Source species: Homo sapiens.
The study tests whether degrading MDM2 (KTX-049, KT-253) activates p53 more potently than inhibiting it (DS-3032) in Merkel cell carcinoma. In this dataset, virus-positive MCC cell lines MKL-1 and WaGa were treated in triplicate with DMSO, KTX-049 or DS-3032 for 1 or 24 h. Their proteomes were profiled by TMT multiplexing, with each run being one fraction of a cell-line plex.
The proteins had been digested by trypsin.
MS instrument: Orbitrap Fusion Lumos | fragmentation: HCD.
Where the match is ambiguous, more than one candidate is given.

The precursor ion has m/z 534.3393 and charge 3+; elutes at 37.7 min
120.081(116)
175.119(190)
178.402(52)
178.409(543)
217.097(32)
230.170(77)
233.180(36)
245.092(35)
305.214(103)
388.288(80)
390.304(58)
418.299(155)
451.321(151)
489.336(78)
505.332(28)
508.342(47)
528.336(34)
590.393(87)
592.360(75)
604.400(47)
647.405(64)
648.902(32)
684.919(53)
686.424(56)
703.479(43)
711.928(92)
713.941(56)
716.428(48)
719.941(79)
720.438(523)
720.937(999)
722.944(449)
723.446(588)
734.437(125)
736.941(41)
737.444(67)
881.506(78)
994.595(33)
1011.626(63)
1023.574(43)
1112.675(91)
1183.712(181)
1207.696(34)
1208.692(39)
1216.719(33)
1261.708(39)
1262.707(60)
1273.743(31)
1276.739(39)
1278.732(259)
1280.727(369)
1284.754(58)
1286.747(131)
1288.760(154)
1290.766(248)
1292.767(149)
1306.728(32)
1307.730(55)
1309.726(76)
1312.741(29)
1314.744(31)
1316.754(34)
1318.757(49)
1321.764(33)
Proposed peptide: [TMTpro]-IATGSFLK[TMTpro]R
Reliability: secure
Mods: a TMTpro tag on the N-terminus and a TMTpro tag on K8; Chemical formula: C61[13C]14H127N15[15N]4O18; Theoretical neutral mass: 1599.9958 Da; Intensity explained: 20%; Cleavages seen: 8 of 8; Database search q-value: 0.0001
Assigned peaks: {"F immonium": 120.081, "y1": 175.119, "tag ion": 305.214, "a1": 390.304, "b1": 418.299, "b2": 489.336, "precursor-18^3": 528.336, "y8^2": 592.360, "b4": 647.405, "y3-17": 703.479, "b5-18": 716.428, "b5": 734.437, "b6": 881.506, "b7": 994.595, "y6": 1011.626, "y7": 1112.675, "y8": 1183.712}